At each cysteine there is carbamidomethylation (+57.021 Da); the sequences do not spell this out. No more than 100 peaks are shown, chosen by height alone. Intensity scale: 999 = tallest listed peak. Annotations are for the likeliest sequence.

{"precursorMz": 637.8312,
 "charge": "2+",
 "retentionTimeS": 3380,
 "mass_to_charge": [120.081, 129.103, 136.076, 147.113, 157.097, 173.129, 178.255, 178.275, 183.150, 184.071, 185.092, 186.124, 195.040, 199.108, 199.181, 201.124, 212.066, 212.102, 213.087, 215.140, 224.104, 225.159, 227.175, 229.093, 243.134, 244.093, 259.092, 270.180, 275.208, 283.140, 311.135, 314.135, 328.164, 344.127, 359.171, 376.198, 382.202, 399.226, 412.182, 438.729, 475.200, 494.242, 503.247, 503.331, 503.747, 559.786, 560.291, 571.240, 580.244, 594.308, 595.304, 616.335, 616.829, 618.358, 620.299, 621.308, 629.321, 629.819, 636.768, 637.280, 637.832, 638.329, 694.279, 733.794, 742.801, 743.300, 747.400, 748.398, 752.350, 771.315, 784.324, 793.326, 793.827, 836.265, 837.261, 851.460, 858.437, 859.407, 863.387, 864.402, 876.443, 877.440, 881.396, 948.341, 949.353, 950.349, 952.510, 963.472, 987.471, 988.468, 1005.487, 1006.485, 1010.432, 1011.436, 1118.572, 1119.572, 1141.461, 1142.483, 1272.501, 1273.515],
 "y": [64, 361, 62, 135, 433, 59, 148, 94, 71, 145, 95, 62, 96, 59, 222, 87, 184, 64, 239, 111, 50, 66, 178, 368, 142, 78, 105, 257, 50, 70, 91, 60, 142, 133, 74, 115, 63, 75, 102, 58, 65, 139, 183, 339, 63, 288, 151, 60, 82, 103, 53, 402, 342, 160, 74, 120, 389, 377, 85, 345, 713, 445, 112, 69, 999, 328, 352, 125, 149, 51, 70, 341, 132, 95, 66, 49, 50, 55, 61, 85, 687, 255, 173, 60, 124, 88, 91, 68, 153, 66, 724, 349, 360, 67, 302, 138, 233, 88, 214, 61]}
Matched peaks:
147.113: y1 +K
503.331: y4 +SRL
618.358: y5 +D
747.400: y6 +E
876.443: y7 +E
438.729: y7^2
1005.487: y8 +E
503.247: y8^2
1118.572: y9 +L
559.786: y9^2
157.097: b1 +(carb)-L
270.180: b2 +L
399.226: b3 +E
858.437: y7-18
987.471: y8-18
494.242: y8-18^2
129.103: a1
629.321: parent-17^2
637.832: parent^2
503.747: y8^2 iso1
560.291: y9^2 iso1
629.819: parent-17^2 iso1
638.329: parent^2 iso1
748.398: y6 iso1
877.440: y7 iso1
988.468: y8-18 iso1
1006.485: y8 iso1
1119.572: y9 iso1
Likeliest peptide: (carb)-LLEEEDSRLK
Reliability: 0.80

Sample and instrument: The biological material was derived from Mus musculus. enzyme=trypsin. Tandem mass spectra were obtained on Orbitrap Fusion Lumos by means of HCD fragmentation.